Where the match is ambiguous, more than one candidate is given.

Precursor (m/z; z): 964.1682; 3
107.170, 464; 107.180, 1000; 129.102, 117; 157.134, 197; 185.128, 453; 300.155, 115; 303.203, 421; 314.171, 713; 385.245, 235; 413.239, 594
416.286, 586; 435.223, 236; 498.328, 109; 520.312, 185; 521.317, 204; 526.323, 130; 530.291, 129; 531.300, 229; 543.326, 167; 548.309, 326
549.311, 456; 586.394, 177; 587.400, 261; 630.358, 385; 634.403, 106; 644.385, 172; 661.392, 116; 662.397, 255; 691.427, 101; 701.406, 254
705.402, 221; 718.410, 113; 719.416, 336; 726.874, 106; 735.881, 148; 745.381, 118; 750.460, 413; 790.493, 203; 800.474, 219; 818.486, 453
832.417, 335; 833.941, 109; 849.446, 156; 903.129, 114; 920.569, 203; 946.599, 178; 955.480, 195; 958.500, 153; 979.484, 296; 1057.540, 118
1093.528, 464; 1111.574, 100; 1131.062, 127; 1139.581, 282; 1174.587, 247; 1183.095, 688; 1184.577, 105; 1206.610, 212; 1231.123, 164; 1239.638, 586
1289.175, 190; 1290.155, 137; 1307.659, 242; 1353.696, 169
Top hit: LAEVISGGLRDGTNSLTLNFSDSPNGKK
ID confidence: very high, 99%
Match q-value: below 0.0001
Protein: Uncharacterized protein (Amuc_0520, B2UNY8)
Position in protein: 221-248
Order not fixed by the main ion series: L1-A2, G7-S15, P24-K28
Fragment assignments:
m/z 543.326: y5
m/z 630.358: y6
m/z 745.381: y7
m/z 832.417: y8
m/z 979.484: y9
m/z 1093.528: y10
m/z 1206.610: y11
m/z 1307.659: y12
m/z 1139.581: y22++
m/z 1183.095: y23++
m/z 1239.638: y24++
m/z 1289.175: y25++
m/z 1353.696: y26++
m/z 185.128: b2
m/z 314.171: b3
m/z 413.239: b4
m/z 526.323: b5
m/z 735.881: b15++
m/z 1174.587: b23++
m/z 129.102: y1-H2O
m/z 1231.123: y24-NH3++
m/z 726.874: b15-H2O++
m/z 833.941: b17-H2O++
m/z 157.134: a2
m/z 385.245: a4
m/z 498.328: a5
m/z 958.500: p-NH3+++
m/z 300.155: AEV internal

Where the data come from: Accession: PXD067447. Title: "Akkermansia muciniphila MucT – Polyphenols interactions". organism=Akkermansia muciniphila ATCC BAA-835. The sample: strain: MucT (ATCC BAA-835); material: cells; medium: basal medium; treatment: vehicle control; time: 21 h. The digestion used trypsin. Instrument: Orbitrap Exploris 480 (fragmentation by HCD).